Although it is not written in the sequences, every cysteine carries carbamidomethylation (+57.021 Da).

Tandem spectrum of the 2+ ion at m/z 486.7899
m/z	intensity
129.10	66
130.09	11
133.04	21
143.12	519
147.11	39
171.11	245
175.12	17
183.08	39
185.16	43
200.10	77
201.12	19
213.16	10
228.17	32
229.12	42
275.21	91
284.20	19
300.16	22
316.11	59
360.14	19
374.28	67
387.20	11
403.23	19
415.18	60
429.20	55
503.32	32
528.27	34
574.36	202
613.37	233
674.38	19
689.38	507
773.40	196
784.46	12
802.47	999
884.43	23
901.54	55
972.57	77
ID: AVIDAEVKK
Match confidence: secure
Formula: C43H77N11O14
Calculated mass: 971.5651 Da
Explained intensity: 82%
Protein's organism: Trichoplusia ni
Neutral mass: 971.565 Da
Stretches of unproven order: none
Fragment annotation: y1-H2O = 129.10; y1-NH3 = 130.09; a2 = 143.12; y1 = 147.11; b2 = 171.11; int. VI-CO = 185.16; int. ID-CO = 201.12; int. VI = 213.16; int. VK = 228.17; int. ID = 229.12; y2 = 275.21; b3 = 284.20; int. IDA = 300.16; int. DAE = 316.11; y3 = 374.28; int. DAEV = 415.18; int. IDAE = 429.20; y4 = 503.32; y5 = 574.36; y6 = 689.38; y7-H2O = 784.46; y7 = 802.47; y8 = 901.54; precursor = 972.57

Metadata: Organisms in this study: Spodoptera frugiperda and Trichoplusia ni. Sample details: strain: High Five; material: cells; extract: tryptic peptides, high pH reversed-phase prefractionated; method: MaxQuant Andromeda peak list, HCD FTMS. Proteolysis: trypsin. Fragment m/z values are singly charged equivalents where a charge could be assigned, and as recorded otherwise.